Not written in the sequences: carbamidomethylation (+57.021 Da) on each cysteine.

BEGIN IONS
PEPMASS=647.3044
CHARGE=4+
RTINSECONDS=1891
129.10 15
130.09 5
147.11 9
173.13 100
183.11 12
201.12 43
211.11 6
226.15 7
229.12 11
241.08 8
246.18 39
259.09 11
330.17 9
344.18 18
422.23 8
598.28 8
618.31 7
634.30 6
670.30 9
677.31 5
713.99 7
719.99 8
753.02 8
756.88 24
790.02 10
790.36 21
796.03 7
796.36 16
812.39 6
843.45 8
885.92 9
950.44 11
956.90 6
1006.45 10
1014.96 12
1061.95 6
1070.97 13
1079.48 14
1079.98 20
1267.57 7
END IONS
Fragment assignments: 147.11 is y1 | 246.18 is y2 | 618.31 is y6 | 843.45 is y8 | 422.23 is y8^2+ | 756.88 is y14^2+ | 885.92 is y16^2+ | 950.44 is y17^2+ | 1014.96 is y18^2+ | 1079.48 is y19^2+ | 719.99 is y19^3+ | 753.02 is y20^3+ | 796.03 is y21^3+ | 201.12 is b2 | 330.17 is b3 | 129.10 is y1-H2O | 130.09 is y1-NH3 | 344.18 is y3-NH3 | 812.39 is y15-H2O^2+ | 1006.45 is y18-NH3^2+ | 1070.97 is y19-NH3^2+ | 183.11 is b2-H2O | 173.13 is a2 | 211.11 is internal VE-H2O | 226.15 is internal PK | 229.12 is internal VE | 241.08 is internal EE-H2O | 259.09 is internal EE | 598.28 is internal PKAEGD | 670.30 is internal PKEGEE | 796.36 is y21^3+ isotope | 1079.98 is y19^2+ isotope
ID: TVEVEEEEEPKEGEEPKAEGDVK
How sure: 99%
Chemical formula: C108H172N26O47
Monoisotopic mass: 2585.1868 Da
Mass error: +0.6 ppm
Matched intensity: 88%
Bond coverage: 11 of 22
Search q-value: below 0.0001
Organism: Pisum sativum

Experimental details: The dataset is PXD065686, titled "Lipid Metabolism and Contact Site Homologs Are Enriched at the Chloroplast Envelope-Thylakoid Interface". The sample is from Lathyrus oleraceus. Sample details: material: chloroplast membrane fraction; extract: sucrose gradient membrane fraction, in-gel tryptic digest. Peptides were generated by digestion with trypsin. The instrument in this experiment was Orbitrap Eclipse.